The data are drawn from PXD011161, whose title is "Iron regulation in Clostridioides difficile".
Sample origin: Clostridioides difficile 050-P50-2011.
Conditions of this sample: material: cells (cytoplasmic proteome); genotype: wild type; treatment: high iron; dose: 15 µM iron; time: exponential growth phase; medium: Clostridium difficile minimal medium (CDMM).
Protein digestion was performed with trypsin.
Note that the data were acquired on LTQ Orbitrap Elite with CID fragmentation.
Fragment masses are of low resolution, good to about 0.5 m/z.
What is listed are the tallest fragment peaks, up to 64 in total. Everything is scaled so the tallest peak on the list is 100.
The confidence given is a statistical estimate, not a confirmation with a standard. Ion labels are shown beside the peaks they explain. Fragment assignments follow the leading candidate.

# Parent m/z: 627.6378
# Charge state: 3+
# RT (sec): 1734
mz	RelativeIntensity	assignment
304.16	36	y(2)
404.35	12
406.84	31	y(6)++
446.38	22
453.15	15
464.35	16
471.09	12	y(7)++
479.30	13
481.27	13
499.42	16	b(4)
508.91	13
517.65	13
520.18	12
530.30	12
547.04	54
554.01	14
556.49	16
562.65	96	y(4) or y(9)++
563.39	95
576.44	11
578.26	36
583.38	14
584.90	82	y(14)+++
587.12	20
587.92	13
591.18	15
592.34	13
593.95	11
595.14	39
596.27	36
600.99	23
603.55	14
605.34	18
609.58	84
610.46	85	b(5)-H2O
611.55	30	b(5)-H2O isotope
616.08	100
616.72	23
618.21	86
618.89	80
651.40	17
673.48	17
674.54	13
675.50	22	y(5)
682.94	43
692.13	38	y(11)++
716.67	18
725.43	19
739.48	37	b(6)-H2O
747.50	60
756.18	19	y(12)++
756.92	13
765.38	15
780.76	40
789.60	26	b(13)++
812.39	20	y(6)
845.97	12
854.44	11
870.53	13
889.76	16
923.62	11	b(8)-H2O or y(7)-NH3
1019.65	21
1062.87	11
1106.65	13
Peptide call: EIKQEEPSQHIEEER
Posterior probability: 0.99
Monoisotopic mass: 1879.8912 Da; Share of listed intensity explained: 30%; Backbone bonds with an ion: 7 of 14; Residues the ladder does not order: I2-K3, E5-S8, I11-E13, E14-R15